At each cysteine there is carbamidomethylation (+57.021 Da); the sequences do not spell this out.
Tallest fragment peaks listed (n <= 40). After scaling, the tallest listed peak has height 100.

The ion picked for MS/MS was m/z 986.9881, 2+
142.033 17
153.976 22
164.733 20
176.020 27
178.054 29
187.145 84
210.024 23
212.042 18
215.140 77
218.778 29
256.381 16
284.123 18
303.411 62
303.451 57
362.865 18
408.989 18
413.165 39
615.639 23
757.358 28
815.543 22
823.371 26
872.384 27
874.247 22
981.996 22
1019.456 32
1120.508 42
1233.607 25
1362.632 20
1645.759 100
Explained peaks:
m/z 1645.759: y13
m/z 187.145: a2
m/z 215.140: b2
m/z 1120.508: y8
m/z 413.165: PGEE internal
m/z 1019.456: y7
m/z 757.358: y5
m/z 872.384: y6
m/z 823.371: y13++
m/z 1233.607: y9
m/z 1362.632: y10
m/z 284.123: PGE internal
Potential peptides:
- TILPGEEITFDYQYQR, probability 99%
Calculated mass: 1971.9578 Da; Precursor mass error: +1.9 ppm; Share of listed intensity explained: 54%; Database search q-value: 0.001; Protein match: [histone H3]-lysine(36) N-trimethyltransferase (Dvir\GJ13235, B4LGJ8); Residues: 1178-1193; Taxon: Drosophila virilis; Observed mass: 1971.962 Da

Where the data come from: This sample is of Drosophila virilis origin. Experimental condition: treatment: FLAG-only control pull-down; extract: anti-FLAG affinity purification, on-bead tryptic digest. Digestion was done with trypsin. Fragment spectra were generated by HCD and measured on Q Exactive HF.